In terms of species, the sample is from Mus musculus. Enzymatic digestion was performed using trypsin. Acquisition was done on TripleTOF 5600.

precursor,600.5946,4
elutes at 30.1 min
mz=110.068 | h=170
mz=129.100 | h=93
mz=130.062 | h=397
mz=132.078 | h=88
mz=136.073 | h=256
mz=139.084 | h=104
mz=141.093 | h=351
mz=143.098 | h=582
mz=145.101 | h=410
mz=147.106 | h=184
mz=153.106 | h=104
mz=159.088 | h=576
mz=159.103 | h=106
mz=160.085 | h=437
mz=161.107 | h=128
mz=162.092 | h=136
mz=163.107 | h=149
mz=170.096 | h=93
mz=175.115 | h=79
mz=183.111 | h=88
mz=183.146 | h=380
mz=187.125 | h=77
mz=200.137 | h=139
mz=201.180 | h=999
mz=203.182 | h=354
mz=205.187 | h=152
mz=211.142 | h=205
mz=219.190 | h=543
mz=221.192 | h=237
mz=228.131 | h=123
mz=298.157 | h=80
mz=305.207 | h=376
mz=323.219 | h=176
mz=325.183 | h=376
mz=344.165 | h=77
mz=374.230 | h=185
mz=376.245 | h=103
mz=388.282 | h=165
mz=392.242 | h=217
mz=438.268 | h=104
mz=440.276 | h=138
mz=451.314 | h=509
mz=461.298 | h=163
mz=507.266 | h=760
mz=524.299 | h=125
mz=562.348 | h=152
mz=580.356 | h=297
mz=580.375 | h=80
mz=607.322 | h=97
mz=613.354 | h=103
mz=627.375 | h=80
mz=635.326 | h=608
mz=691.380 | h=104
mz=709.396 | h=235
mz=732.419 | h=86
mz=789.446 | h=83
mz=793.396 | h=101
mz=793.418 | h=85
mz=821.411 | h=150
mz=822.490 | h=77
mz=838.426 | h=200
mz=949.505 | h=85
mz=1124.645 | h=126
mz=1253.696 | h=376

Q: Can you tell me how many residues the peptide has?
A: It has 12 residues.

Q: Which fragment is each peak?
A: 507.266: b2 | 635.326: b3 | 159.088: imm. W | 451.314: y1 | 1253.696: b5 | 325.183: PLN internal | 580.356: y2 | 709.396: y3 | 392.242: b1 | 562.348: y2-H2O | 821.411: b4 | 438.268: PLNL internal | 691.380: y3-H2O | 607.322: a3 | 732.419: b7++ | 789.446: b8++ | 822.490: y4

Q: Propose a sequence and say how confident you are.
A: {"[iTRAQ8plex]-SDQWK[iTRAQ8plex]PLNLEEK[iTRAQ8plex]": "99%"}

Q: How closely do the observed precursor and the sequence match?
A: The calculated m/z comes out at 600.5979, for an error of -5.5 ppm.